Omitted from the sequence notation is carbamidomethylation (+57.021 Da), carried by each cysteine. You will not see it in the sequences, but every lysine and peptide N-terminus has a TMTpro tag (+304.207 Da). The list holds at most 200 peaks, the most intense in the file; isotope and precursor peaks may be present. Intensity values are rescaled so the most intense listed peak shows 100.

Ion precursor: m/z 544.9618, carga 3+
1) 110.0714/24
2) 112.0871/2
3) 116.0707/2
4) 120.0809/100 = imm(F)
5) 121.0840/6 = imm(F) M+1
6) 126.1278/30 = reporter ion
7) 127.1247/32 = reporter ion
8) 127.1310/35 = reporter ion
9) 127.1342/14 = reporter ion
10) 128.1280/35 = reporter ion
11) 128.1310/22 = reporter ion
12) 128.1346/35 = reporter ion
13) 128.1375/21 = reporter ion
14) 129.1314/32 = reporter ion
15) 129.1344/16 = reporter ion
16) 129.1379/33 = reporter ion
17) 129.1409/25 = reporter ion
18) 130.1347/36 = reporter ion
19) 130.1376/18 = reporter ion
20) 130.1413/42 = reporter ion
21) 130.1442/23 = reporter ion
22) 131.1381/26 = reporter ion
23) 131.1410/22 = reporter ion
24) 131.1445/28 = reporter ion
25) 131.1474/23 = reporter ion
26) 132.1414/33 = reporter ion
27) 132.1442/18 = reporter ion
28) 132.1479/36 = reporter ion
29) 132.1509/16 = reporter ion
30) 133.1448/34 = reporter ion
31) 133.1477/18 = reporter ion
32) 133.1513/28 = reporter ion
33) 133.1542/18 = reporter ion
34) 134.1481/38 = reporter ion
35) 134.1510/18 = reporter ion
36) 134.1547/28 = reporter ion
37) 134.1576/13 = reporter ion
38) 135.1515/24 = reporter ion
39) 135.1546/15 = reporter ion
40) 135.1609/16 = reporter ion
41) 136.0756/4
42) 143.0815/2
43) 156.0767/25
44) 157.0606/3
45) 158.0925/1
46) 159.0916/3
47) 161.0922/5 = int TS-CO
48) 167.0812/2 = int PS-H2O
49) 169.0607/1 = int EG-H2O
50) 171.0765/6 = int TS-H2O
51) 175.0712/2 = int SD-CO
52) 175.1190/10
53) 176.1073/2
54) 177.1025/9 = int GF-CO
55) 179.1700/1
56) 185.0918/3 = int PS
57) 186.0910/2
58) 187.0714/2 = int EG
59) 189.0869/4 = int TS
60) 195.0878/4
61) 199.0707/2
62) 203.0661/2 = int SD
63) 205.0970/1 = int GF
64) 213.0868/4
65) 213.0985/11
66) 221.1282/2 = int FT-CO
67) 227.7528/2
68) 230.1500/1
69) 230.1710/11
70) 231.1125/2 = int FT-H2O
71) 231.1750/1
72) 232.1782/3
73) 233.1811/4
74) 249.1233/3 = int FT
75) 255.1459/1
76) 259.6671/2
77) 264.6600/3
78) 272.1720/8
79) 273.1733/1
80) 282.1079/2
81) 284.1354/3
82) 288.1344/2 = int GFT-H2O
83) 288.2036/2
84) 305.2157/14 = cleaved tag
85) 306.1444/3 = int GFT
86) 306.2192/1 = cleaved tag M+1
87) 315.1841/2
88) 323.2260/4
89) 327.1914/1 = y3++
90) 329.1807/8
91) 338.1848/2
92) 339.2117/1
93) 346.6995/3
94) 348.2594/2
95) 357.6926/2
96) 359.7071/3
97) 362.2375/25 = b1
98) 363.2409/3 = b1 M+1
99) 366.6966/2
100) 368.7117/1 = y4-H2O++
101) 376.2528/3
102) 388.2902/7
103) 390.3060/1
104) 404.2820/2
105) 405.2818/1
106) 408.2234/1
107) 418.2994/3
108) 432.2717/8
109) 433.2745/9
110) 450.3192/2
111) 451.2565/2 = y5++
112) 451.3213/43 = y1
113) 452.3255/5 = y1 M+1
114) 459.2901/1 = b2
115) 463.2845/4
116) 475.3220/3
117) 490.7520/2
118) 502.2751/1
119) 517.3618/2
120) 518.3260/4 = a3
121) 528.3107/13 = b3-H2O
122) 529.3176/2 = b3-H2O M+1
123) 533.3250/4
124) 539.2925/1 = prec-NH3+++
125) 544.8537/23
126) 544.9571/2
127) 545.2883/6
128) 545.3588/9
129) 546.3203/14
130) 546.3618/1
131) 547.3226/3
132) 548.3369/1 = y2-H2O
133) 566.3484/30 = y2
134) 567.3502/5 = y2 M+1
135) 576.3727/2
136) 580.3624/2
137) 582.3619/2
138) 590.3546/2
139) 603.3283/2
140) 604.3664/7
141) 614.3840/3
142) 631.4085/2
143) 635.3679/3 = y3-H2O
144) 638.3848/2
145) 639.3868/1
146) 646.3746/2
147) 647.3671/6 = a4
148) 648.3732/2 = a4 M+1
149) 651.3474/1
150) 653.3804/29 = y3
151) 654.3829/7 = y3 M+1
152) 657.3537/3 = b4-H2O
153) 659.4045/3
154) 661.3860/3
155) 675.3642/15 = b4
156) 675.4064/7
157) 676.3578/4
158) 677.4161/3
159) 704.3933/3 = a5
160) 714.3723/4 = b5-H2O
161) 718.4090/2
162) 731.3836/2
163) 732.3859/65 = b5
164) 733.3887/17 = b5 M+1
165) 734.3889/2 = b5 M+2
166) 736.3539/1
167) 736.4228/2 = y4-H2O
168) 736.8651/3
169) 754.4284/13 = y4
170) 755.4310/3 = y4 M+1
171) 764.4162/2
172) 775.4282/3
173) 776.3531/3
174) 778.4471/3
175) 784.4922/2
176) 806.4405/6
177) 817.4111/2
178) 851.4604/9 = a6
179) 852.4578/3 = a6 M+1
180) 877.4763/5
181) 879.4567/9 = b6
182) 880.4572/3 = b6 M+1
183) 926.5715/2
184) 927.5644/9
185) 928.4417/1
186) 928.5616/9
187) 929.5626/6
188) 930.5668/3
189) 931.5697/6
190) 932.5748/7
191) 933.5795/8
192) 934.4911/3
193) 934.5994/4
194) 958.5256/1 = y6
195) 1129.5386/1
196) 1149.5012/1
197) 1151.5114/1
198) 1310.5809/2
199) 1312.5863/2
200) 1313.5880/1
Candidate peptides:
1. GPSEGFTSDK - 0.99
Modifications: only the fixed ones
Chemical formula: C59[13C]14H115N13[15N]4O24
Monoisotopic mass: 1631.8652 Da
Mass error: -1.0 ppm
Explained intensity: 76%
Bond coverage: 8 of 9
Protein match: Zinc finger protein 106 (ZNF106, Q9H2Y7)
Species: Homo sapiens
Stretches of unproven order: S3-E4

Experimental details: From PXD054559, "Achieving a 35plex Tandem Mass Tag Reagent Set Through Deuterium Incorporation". The sample is from Homo sapiens. Digestion was done with trypsin. The method of fragmentation was HCD.